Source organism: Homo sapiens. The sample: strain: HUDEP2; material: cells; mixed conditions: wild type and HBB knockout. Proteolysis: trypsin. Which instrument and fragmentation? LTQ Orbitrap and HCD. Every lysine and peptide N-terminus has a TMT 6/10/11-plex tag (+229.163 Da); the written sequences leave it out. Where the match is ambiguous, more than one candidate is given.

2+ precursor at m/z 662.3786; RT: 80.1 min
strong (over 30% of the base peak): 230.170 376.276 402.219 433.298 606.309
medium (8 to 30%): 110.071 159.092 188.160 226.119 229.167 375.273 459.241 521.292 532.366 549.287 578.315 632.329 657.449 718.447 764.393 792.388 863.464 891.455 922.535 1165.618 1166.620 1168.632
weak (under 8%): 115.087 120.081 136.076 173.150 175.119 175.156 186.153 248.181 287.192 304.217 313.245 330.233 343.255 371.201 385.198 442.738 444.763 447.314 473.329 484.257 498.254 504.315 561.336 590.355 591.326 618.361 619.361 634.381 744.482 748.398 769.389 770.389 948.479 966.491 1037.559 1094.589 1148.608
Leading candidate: GDGFWVGK
Reliability: 99%
Calculated mass: 1322.7389 Da | Matched intensity: 60% | Cleavages seen: 7 of 7 | Species: Homo sapiens | Measured neutral mass: 1322.743 Da
Ion assignments: 230.170 -> cleaved tag | 402.219 -> b2 | 376.276 -> y1 | 433.298 -> y2 | 606.309 -> b4 | 578.315 -> a4 | 792.388 -> b5 | 764.393 -> a5 | 532.366 -> y3 | 459.241 -> b3 | 922.535 -> y6 | 891.455 -> b6 | 718.447 -> y4 | 159.092 -> W immonium | 863.464 -> a6 | 287.192 -> b1 | 120.081 -> F immonium | 948.479 -> b7 | 1037.559 -> y7